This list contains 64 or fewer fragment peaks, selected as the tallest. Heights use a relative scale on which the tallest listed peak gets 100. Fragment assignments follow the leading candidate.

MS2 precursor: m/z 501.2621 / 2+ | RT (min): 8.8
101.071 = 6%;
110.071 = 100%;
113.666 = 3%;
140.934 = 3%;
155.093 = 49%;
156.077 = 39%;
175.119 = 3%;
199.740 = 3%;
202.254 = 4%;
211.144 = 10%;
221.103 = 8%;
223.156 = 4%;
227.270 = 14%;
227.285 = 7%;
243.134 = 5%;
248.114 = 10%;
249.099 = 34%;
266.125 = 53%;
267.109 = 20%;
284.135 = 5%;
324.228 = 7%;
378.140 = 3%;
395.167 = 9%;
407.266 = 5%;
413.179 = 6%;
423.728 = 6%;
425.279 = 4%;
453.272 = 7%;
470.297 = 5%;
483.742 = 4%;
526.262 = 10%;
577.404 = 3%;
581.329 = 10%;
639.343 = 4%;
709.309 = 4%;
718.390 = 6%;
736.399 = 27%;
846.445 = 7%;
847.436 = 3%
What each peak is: y1 at 156.077 | y2 at 284.135 | y3 at 413.179 | y4 at 526.262 | y5 at 639.343 | y6 at 736.399 | b2 at 266.125 | b6 at 718.390 | b7 at 846.445 | b7^2 at 423.728 | y2-NH3 at 267.109 | y3-H2O at 395.167 | y7-NH3 at 847.436 | b2-H2O at 248.114 | b2-NH3 at 249.099 | int PL at 211.144 | int LE at 243.134 | int PLL at 324.228 | int PLLE at 453.272 | int PLLEQ at 581.329 | imm Q at 101.071 | imm H at 110.071
What it could be:
1) HQPLLEQH | 99%
Molecular formula: C44H68N14O13 | Backbone bonds with an ion: 6 of 7 | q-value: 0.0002 | Neutral mass: 1000.510 Da | Cleavage: one end was not made by the enzyme | Order taken from the database: H1-Q2

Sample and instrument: Proteolytic enzyme: trypsin. Fragmentation: HCD.